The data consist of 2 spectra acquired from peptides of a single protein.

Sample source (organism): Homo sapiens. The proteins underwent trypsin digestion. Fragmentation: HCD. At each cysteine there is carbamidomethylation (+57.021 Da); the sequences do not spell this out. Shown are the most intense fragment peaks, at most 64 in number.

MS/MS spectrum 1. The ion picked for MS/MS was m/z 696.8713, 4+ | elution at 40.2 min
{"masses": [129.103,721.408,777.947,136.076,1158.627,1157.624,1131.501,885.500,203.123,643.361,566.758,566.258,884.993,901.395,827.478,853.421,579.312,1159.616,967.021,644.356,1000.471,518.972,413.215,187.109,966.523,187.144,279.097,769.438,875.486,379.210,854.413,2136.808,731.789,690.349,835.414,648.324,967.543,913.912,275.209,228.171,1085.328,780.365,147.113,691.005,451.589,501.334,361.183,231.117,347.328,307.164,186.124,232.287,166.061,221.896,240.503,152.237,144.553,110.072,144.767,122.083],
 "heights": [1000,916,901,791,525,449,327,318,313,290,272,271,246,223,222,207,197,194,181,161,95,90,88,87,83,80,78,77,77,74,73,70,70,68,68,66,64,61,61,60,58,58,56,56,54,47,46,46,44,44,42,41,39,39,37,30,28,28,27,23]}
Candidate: MVKETTYYDVLGVKPNATQEELKK - 0.99
Fragment assignments:
  129.103 y1-H2O
  136.076 Y immonium
  147.113 y1
  203.123 a2
  228.171 internal VK
  231.117 b2
  275.209 y2
  279.097 internal YD
  379.210 y6-NH3++
  518.972 y14+++
  566.258 b9++
  566.758 b9++ 13C
  579.312 y10++
  643.361 y11++
  690.349 b6
  721.408 y13++
  769.438 y14-NH3++
  777.947 y14++
  827.478 y15++
  835.414 b7-H2O
  853.421 b7
  875.486 y7
  884.993 y16++
  885.500 y16++ 13C
  966.523 y17++
  967.021 y17++ 13C
  1131.501 b9
  1157.624 y10
  1158.627 y10 13C

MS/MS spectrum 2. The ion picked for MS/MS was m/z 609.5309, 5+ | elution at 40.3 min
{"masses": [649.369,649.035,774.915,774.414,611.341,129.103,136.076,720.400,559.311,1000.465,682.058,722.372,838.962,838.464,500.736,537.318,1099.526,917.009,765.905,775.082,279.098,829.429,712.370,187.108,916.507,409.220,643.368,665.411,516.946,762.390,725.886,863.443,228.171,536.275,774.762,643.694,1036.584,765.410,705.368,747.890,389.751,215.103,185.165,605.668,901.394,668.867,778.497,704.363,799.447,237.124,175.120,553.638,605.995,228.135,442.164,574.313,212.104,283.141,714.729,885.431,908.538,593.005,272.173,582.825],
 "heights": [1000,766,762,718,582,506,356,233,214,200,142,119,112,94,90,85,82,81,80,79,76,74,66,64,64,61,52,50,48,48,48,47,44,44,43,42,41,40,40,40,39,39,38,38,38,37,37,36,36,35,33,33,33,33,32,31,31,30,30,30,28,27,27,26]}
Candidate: VKETTYYDVLGVKPNATQEELKKAYR - 0.99
Fragment assignments:
  136.076 Y immonium
  175.120 y1
  187.108 internal DV-CO
  212.104 internal PN
  215.103 internal DV
  228.171 b2
  279.098 internal YD
  283.141 internal PNA
  389.751 y6++
  409.220 y3
  442.164 internal YYD
  500.736 b8++
  537.318 y4
  559.311 b5
  574.313 y9-NH3++
  582.825 y9++
  611.341 y16+++
  649.035 y17+++
  649.369 y17+++ 13C
  665.411 y5
  668.867 y11++
  682.058 y18+++
  704.363 b6-H2O
  720.400 y19+++
  722.372 b6
  725.886 y12++
  765.410 y13-H2O++
  765.905 y13-NH3++
  774.414 y13++
  774.762 y20+++
  774.915 y13++ 13C
  778.497 y6
  838.464 y14++
  838.962 y14++ 13C
  885.431 b7
  916.507 y16++
  917.009 y16++ 13C
  1000.465 b8
  1036.584 y8
  1099.526 b9

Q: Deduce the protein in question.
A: DnaJ homolog subfamily A member 1 (DNAJA1, P31689).

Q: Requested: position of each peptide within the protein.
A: MVKETTYYDVLGVKPNATQEELKK (1-24), VKETTYYDVLGVKPNATQEELKKAYR (2-27).

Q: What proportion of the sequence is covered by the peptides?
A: The protein has 397 residues and they cover 27 of them (7%).